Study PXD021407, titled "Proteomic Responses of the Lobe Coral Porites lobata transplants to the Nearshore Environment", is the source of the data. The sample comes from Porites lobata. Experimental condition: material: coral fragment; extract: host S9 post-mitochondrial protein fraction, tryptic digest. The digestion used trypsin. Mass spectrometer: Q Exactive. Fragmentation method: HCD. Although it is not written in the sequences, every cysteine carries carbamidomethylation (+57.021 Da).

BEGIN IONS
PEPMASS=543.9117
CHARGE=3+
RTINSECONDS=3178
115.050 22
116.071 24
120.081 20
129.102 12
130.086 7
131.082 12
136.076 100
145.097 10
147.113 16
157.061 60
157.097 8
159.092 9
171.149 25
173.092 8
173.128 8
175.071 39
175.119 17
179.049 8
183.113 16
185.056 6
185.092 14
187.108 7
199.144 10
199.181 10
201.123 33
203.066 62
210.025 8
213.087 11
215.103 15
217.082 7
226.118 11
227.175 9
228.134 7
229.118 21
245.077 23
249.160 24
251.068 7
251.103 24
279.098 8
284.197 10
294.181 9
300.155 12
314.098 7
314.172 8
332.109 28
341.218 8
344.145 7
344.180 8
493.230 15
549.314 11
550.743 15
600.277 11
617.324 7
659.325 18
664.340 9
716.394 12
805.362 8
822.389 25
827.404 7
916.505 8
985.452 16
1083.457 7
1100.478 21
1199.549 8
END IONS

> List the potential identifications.
SDEVVDYYNNHFK
Est. probability: 0.99

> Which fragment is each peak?
y1+ = 147.113; y2+ = 294.181; y5+ = 659.325; y6+ = 822.389; y7+ = 985.452; y7++ = 493.230; y8+ = 1100.478; y8++ = 550.743; y9+ = 1199.549; y9++ = 600.277; b2+ = 203.066; b3+ = 332.109; y1-H2O+ = 129.102; y1-NH3+ = 130.086; y6-NH3+ = 805.362; y8-NH3+ = 1083.457; b2-H2O+ = 185.056; b3-H2O+ = 314.098; a2+ = 175.071; internal-VV-CO = 171.149; internal-VD-CO = 187.108; internal-VV = 199.144; internal-EV-CO = 201.123; internal-VD = 215.103; internal-DE-CO = 217.082; internal-EV = 229.118; internal-DE = 245.077; internal-DY-CO = 251.103; internal-DY = 279.098; internal-VVD = 314.172; internal-DEV = 344.145; imm F = 120.081; imm Y = 136.076

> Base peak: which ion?
Ion: imm Y. m/z: 136.076. Corresponds to the immonium ion of tyrosine.

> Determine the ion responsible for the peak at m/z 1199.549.
The annotation at m/z 1199.549 is y9+, which stands for the last 9 residues (VDYYNNHFK), charge 1+.

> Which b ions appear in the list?
b2 and b3.